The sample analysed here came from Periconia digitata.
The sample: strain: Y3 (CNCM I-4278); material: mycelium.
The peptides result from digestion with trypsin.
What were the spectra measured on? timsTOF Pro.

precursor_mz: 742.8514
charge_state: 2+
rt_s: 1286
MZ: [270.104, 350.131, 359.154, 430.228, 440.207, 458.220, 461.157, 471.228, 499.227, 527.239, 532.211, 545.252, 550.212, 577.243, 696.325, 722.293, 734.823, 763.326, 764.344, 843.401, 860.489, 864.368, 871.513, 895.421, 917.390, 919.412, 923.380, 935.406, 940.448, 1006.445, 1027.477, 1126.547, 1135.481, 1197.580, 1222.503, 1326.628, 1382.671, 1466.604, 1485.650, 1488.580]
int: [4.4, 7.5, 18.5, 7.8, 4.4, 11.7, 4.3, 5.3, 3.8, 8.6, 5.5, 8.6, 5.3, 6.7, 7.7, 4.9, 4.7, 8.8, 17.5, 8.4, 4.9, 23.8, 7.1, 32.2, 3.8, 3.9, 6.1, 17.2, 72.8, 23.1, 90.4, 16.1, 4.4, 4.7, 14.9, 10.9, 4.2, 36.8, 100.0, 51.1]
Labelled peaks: b3-H2O+ (270.104); b4+ (359.154); a5+ (430.228); b5-H2O+ (440.207); b5+ (458.220); b6-H2O+ (527.239); b6+ (545.252); y5+ (696.325); y6+ (843.401); y7+ (940.448); y8+ (1027.477); y9+ (1126.547); y10+ (1197.580); y11+ (1326.628)
Sequence: ASEAVSPFYEQTR (very strong)
Modifications: none; Calculated monoisotopic mass: 1483.6943 Da; Share of listed intensity explained: 40%; Bonds covered: 7 of 12; Protein match: Uncharacterized protein (PDIGIT_LOCUS14485, A0A9W4UT07); Observed mass: 1483.688 Da; Order not shown by the fragments: A1-S2, Y9-R13